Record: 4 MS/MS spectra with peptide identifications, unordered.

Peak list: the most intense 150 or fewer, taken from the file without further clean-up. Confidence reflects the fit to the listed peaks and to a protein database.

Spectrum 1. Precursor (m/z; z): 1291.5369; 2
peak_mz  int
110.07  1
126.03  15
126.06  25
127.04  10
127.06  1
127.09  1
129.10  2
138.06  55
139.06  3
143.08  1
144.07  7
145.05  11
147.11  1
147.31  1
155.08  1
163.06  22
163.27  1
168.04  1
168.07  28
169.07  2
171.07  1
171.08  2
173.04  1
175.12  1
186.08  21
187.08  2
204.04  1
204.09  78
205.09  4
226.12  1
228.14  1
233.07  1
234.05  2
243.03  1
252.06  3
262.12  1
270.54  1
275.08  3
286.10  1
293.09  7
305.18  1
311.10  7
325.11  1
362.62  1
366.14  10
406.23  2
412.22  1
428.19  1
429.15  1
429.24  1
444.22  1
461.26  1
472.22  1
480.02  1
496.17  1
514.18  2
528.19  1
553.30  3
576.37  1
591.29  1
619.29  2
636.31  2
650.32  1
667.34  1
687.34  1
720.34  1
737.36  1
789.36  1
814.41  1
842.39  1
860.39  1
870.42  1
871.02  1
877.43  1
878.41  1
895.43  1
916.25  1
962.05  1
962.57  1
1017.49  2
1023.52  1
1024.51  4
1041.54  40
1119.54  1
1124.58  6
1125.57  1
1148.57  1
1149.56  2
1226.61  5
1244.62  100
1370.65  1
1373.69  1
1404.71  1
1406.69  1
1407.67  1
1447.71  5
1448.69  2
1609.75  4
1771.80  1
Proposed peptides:
- AGVFN[+1540.5285]FTSAK (strong)
Calculated mass: 2581.0576 Da
Precursor error: +0.6 ppm
Share of listed intensity explained: 70%
Bonds covered: 3 of 9
Measured neutral mass: 2581.059 Da
Stretches of unproven order: A1-N5, T7-A9
Assigned peaks: {"129.10": "y1-H2O", "138.06": "ox HexNAc fragment", "139.06": "ox HexNAc fragment isotope", "144.07": "ox HexNAc fragment", "168.07": "ox HexNAc-2H2O", "169.07": "ox HexNAc-2H2O isotope", "186.08": "ox HexNAc-H2O", "187.08": "ox HexNAc-H2O isotope", "204.09": "ox HexNAc", "205.09": "ox HexNAc isotope", "262.12": "internal FN", "366.14": "ox HexHexNAc", "406.23": "y4", "553.30": "y5", "619.29": "b6-NH3", "636.31": "b6", "895.43": "b9", "1041.54": "Y0", "1244.62": "Y1", "1447.71": "Y2", "1609.75": "Y3"}

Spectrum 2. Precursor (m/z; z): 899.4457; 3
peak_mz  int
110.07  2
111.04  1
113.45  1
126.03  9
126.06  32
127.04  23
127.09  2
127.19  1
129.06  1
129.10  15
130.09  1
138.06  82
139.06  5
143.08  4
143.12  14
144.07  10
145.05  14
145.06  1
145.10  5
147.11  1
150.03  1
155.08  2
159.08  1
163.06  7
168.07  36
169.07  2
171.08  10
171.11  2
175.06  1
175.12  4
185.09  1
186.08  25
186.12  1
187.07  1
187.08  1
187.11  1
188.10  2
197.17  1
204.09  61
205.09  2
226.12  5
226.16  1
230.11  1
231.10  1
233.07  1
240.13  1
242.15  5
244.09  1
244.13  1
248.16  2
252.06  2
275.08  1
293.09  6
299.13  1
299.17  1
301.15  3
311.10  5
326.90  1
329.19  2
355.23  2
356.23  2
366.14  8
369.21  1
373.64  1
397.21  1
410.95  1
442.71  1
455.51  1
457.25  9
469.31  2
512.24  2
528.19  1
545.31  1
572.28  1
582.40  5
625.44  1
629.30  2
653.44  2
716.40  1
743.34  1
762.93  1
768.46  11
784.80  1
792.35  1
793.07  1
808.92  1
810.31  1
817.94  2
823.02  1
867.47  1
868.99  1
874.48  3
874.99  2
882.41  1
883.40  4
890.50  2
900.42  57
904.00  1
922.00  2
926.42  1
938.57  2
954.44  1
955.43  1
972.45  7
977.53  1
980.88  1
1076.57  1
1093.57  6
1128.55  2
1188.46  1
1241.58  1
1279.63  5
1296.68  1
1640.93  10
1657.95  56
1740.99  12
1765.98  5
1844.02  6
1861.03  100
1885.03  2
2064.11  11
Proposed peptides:
- KVQLLADGITKNETK, glycosylated (about 1038 Da of glycan, composition uncertain) (strong)
Measured neutral mass: 2695.315 Da
Assigned peaks: {"129.10": "y1-H2O", "138.06": "ox HexNAc fragment", "139.06": "ox HexNAc fragment isotope", "143.12": "internal GI-CO", "144.07": "ox HexNAc fragment", "159.08": "internal AD-CO", "168.07": "ox HexNAc-2H2O", "169.07": "ox HexNAc-2H2O isotope", "171.11": "internal GI", "186.08": "ox HexNAc-H2O", "187.07": "internal AD", "187.08": "ox HexNAc-H2O isotope", "204.09": "ox HexNAc", "205.09": "ox HexNAc isotope", "226.16": "b4-H2O²⁺", "231.10": "internal ET", "242.15": "internal QL", "244.09": "internal NE", "248.16": "y2", "355.23": "internal QLL", "356.23": "b3", "366.14": "ox HexHexNAc", "469.31": "b4", "582.40": "b5", "625.44": "a6", "653.44": "b6", "768.46": "b7", "890.50": "y8", "938.57": "b9", "1076.57": "y10", "1657.95": "Y0", "1861.03": "Y1", "2064.11": "Y2"}

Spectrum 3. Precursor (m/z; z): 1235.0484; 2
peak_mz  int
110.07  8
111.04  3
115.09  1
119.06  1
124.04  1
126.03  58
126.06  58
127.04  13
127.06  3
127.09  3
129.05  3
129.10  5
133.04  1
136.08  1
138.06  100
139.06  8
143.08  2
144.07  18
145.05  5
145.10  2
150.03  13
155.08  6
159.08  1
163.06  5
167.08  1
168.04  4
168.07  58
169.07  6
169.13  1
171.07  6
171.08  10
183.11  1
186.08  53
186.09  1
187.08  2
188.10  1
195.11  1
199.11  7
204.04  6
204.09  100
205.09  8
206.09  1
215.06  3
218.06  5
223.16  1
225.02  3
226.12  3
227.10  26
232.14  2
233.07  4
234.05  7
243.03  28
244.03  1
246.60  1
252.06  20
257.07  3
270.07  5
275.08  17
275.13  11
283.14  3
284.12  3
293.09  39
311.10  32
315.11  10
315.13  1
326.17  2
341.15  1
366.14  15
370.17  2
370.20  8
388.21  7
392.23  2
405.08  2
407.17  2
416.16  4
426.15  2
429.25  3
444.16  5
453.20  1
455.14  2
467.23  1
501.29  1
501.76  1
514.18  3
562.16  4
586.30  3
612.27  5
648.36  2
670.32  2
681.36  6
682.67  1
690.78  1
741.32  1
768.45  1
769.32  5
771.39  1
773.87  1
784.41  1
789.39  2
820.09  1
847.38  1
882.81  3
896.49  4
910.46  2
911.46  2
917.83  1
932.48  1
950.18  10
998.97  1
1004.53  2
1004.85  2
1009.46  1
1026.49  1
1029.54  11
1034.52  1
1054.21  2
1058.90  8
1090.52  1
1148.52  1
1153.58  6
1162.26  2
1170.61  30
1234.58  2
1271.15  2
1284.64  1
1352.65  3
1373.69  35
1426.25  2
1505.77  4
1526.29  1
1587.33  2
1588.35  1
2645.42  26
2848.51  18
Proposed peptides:
- HHILFFDN[+1298.4760]K (strong)
Calculated mass: 2468.0741 Da
Precursor error: +3.3 ppm
Share of listed intensity explained: 44%
Bonds covered: 5 of 8
Measured neutral mass: 2468.082 Da
Stretches of unproven order: F6-D7, N8-K9
Assigned peaks: {"110.07": "immonium H", "129.10": "y1-H2O", "138.06": "ox HexNAc fragment", "139.06": "ox HexNAc fragment isotope", "144.07": "ox HexNAc fragment", "168.07": "ox HexNAc-2H2O", "169.07": "ox HexNAc-2H2O isotope", "186.08": "ox HexNAc-H2O", "187.08": "ox HexNAc-H2O isotope", "204.09": "ox HexNAc", "205.09": "ox HexNAc isotope", "206.09": "ox HexNAc 2nd isotope", "275.13": "b2", "366.14": "ox HexHexNAc", "370.20": "b3-H2O", "388.21": "b3", "501.29": "b4", "648.36": "b5", "670.32": "y5", "896.49": "y7", "910.46": "b7", "911.46": "b7 isotope", "1170.61": "Y0", "1373.69": "Y1"}

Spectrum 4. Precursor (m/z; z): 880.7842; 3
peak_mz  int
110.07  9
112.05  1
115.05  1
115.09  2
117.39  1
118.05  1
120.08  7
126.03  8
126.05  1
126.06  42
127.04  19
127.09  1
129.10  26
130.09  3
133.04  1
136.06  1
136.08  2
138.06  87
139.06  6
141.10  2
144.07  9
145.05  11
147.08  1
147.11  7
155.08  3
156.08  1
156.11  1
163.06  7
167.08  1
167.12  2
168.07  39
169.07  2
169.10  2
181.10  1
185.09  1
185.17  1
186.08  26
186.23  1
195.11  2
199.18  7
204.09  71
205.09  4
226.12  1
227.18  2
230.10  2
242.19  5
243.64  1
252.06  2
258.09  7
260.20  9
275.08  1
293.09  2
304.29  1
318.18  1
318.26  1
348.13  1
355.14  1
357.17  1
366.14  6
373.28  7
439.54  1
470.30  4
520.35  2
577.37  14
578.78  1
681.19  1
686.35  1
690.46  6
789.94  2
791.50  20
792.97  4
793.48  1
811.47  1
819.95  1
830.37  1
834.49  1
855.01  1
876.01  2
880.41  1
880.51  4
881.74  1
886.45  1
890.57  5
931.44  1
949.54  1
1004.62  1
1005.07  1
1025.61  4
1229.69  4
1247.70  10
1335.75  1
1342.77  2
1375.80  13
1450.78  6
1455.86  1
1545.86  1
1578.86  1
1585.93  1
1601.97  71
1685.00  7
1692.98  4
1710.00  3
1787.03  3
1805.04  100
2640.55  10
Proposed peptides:
- LLKDQNVTLGFILK plus an N-glycan near 1038 Da; its composition is open (strong)
Measured neutral mass: 2639.331 Da
Assigned peaks: {"120.08": "immonium F", "129.10": "y1-H2O", "130.09": "y1-NH3", "138.06": "ox HexNAc fragment", "139.06": "ox HexNAc fragment isotope", "144.07": "ox HexNAc fragment", "147.11": "y1", "168.07": "ox HexNAc-2H2O", "169.07": "ox HexNAc-2H2O isotope", "186.08": "ox HexNAc-H2O", "199.18": "a2", "204.09": "ox HexNAc", "205.09": "ox HexNAc isotope", "227.18": "b2", "242.19": "y2-H2O", "260.20": "y2", "318.18": "internal LGF", "366.14": "ox HexHexNAc", "373.28": "y3", "470.30": "b4", "520.35": "y4", "577.37": "y5", "690.46": "y6", "791.50": "y7", "811.47": "b7", "890.57": "y8", "1004.62": "y9", "1025.61": "b9", "1229.69": "b11", "1247.70": "y11", "1342.77": "b12", "1375.80": "y12", "1455.86": "b13", "1601.97": "Y0", "1805.04": "Y1"}

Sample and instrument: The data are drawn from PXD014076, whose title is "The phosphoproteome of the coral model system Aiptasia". Sample species: Exaiptasia diaphana. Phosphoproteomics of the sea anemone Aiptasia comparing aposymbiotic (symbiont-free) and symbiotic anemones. Digestion of the proteins employed trypsin. Processing: isotope clusters collapsed and converted to charge 1; other peaks left as measured.